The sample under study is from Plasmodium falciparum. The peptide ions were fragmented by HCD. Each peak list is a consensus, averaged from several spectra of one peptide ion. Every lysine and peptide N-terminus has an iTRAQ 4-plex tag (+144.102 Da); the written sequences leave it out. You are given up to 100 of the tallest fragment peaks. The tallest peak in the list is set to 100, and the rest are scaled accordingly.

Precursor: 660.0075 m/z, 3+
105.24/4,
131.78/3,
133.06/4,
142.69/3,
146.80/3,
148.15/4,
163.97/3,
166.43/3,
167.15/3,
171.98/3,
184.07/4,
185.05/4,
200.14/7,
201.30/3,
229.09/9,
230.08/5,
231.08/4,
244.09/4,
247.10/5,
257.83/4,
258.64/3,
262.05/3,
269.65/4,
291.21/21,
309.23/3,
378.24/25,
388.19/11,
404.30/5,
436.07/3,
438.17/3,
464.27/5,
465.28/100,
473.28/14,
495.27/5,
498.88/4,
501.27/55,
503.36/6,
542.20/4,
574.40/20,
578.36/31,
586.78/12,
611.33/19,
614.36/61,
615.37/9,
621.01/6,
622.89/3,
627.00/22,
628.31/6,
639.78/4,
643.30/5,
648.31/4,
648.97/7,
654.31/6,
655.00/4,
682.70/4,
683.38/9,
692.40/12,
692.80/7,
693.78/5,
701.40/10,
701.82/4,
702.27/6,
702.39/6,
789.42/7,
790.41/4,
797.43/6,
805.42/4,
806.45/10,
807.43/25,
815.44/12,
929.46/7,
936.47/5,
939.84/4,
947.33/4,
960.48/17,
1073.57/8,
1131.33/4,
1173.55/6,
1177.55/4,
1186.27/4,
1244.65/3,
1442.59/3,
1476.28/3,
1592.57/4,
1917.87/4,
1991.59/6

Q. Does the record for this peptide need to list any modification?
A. No, nothing to report.

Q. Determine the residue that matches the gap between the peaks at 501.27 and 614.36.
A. The two peaks differ by 113.09; this matches leucine or isoleucine (L/I), residue mass 113.08.

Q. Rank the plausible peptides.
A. ENIISNNNENNISSK, very strong

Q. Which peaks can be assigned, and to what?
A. 291.21: y1, 378.24: y2, 465.28: y3, 578.36: y4, 692.40: y5, 806.45: y6, 388.19: b2, 501.27: b3, 614.36: b4, 701.40: b5, 815.44: b6, 789.42: y6-NH3, 683.38: b5-H2O, 797.43: b6-H2O, 473.28: a3, 229.09: internal NN, 244.09: internal NE, 615.37: b4 13C, 702.39: b5 13C

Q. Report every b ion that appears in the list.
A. b2, b3, b4, b5 and b6.

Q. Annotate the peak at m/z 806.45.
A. m/z 806.45 represents y6, namely the last 6 residues (NNISSK), charge 1+.

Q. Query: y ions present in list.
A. y1, y2, y3, y4, y5 and y6.